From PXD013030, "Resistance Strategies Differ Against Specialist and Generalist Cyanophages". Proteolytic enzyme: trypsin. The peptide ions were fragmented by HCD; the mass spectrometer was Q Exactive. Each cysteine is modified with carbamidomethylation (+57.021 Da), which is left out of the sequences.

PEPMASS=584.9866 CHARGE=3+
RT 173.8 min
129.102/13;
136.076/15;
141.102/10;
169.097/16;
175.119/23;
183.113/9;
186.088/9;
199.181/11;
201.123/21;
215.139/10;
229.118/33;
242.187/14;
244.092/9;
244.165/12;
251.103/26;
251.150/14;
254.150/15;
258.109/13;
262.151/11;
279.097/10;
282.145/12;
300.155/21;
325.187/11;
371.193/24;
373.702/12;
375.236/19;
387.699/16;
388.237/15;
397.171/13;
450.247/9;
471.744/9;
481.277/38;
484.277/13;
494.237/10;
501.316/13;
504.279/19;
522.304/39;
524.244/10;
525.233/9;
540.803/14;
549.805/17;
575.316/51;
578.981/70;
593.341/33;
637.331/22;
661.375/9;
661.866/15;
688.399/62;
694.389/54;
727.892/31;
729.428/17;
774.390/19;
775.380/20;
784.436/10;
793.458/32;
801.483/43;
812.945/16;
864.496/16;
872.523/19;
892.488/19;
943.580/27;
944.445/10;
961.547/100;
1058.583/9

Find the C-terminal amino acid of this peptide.
Arginine, i.e. R.

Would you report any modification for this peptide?
None.

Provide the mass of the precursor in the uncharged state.
Evaluating 3 × (m/z − 1.00728) gives 1751.938 Da.

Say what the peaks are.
{"y1 +R": 175.119, "y2 +S": 262.151, "y3 +L": 375.236, "y4 +F": 522.304, "y5 +A": 593.341, "y6 +T": 694.389, "y7 +V": 793.458, "y8 +A": 864.496, "y9 +P": 961.547, "y9^2+": 481.277, "y10^2+ +H": 549.805, "y13^2+ +DQL": 727.892, "y14^2+ +L": 784.436, "y15^2+ +G": 812.945, "b2 +QG": 186.088, "y10-H2O^2+": 540.803, "y12-H2O^2+": 661.375, "y12-NH3^2+": 661.866, "b3-NH3": 282.145, "b4-NH3": 397.171, "b5-H2O": 524.244, "b5-NH3": 525.233, "b6-H2O": 637.331, "b7-H2O": 774.390, "b7-NH3": 775.380, "b7-H2O^2+": 387.699, "b9-H2O^2+": 471.744, "precursor-H2O^3+": 578.981, "internal-PA-CO": 141.102, "internal-PA": 169.097, "internal-VT-H2O": 183.113, "internal-VT": 201.123, "internal-LD": 229.118, "internal-DQ": 244.092, "internal-LH": 251.150, "internal-DQLH": 494.237}

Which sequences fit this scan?
QGLDQLHPAVTAFLSR
P(correct): 99%
Lower-ranked matches: -

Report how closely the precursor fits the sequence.
Using the theoretical m/z of 584.9846, one obtains an error of +3.5 ppm.

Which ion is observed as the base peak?
The m/z 961.547 peak is y9, meaning the last 9 residues (PAVTAFLSR), charge 1+.